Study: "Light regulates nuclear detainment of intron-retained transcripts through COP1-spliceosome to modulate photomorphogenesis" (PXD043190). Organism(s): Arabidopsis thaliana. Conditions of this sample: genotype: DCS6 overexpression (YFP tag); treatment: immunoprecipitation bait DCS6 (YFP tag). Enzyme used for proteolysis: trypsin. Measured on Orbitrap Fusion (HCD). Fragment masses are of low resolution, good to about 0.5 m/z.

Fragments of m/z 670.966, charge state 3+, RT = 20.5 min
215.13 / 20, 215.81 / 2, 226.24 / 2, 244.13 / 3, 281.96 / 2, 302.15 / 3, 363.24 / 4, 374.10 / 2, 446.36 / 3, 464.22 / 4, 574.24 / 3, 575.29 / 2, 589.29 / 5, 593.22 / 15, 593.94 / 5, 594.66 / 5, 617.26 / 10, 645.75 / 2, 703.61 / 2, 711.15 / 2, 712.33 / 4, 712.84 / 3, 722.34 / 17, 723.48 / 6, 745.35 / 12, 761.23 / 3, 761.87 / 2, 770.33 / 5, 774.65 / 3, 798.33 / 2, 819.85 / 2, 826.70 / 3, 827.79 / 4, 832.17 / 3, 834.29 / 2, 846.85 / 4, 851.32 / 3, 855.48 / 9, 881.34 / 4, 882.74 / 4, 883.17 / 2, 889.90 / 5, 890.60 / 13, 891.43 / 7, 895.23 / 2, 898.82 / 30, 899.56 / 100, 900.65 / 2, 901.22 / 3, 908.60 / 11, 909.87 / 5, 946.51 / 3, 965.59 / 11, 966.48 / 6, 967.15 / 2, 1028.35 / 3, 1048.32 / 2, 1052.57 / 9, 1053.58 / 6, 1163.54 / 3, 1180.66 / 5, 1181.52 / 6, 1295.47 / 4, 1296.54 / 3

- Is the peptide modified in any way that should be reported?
  No, none to report.

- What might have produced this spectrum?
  {"TLSGNDKDQSGGEEETTSR": 0.99}

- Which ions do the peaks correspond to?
  215.13 b2; 302.15 b3; 363.24 y3; 464.22 y4; 593.22 y5; 712.33 y13^2+; 722.34 y6; 723.48 y6 isotope; 851.32 y7; 855.48 y16^2+; 898.82 y17^2+; 908.60 y8; 965.59 y9; 966.48 y9 isotope; 1052.57 y10; 1053.58 y10 isotope; 1180.66 y11; 1295.47 y12; 1296.54 y12 isotope

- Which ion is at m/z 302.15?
  That peak, m/z 302.15, is b3: the first 3 residues (TLS), charge 1+.

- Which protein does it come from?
  Splicing factor-like protein 1 (SF1, Q9LU44), residues 75 to 93 (not unique: other genes encoding it, 2).